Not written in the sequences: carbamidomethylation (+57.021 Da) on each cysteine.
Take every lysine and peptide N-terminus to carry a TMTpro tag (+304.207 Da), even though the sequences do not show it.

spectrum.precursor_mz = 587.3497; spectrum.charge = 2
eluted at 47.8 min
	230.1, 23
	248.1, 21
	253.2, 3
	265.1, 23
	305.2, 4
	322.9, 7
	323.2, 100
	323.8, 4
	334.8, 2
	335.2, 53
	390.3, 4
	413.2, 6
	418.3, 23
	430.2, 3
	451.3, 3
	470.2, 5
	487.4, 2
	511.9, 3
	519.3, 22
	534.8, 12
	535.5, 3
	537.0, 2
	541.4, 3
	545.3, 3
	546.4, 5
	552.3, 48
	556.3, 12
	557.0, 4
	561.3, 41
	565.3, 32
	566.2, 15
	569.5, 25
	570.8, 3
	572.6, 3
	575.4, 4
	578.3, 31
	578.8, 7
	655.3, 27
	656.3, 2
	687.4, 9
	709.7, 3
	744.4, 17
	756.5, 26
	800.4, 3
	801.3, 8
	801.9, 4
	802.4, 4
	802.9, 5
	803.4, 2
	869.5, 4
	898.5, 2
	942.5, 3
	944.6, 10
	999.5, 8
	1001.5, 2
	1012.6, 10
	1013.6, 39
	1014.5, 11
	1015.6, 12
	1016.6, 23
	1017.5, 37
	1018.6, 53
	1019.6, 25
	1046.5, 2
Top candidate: LTPAGPGTR (secure, 99%)
Formula: C45[13C]7H89N13[15N]2O15 | Theoretical neutral mass: 1172.6838 Da | Mass error: +0.9 ppm | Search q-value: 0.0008 | Species: Streptomyces formicae
Identified fragments:
	230.1, 23 ?
	248.1, 21 ?
	253.2, 3 ?
	265.1, 23 ?
	305.2, 4 ?
	322.9, 7 ?
	323.2, 100 ?
	323.8, 4 ?
	334.8, 2 ?
	335.2, 53 ?
	390.3, 4 a1
	413.2, 6 y4-NH3
	418.3, 23 b1
	430.2, 3 y4
	451.3, 3 ?
	470.2, 5 y5-NH3
	487.4, 2 ?
	511.9, 3 ?
	519.3, 22 b2
	534.8, 12 ?
	535.5, 3 ?
	537.0, 2 ?
	541.4, 3 ?
	545.3, 3 ?
	546.4, 5 ?
	552.3, 48 ?
	556.3, 12 ?
	557.0, 4 ?
	561.3, 41 ?
	565.3, 32 ?
	566.2, 15 ?
	569.5, 25 ?
	570.8, 3 ?
	572.6, 3 ?
	575.4, 4 ?
	578.3, 31 prec-H2O 2+
	578.8, 7 ?
	655.3, 27 y7
	656.3, 2 y7 13C
	687.4, 9 b4
	709.7, 3 ?
	744.4, 17 b5
	756.5, 26 y8
	800.4, 3 ?
	801.3, 8 ?
	801.9, 4 ?
	802.4, 4 ?
	802.9, 5 ?
	803.4, 2 ?
	869.5, 4 ?
	898.5, 2 b7
	942.5, 3 ?
	944.6, 10 ?
	999.5, 8 b8
	1001.5, 2 ?
	1012.6, 10 ?
	1013.6, 39 ?
	1014.5, 11 ?
	1015.6, 12 ?
	1016.6, 23 ?
	1017.5, 37 ?
	1018.6, 53 ?
	1019.6, 25 ?
	1046.5, 2 ?

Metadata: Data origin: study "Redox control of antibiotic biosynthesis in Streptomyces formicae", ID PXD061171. Material from Streptomyces formicae was analysed. Sample conditions: material: whole-cell biomass; medium: SFM agar; time: 5 days growth. The proteins were cleaved with trypsin. Acquired on Orbitrap Eclipse with CID. Fragment masses are of low resolution, good to about 0.5 m/z.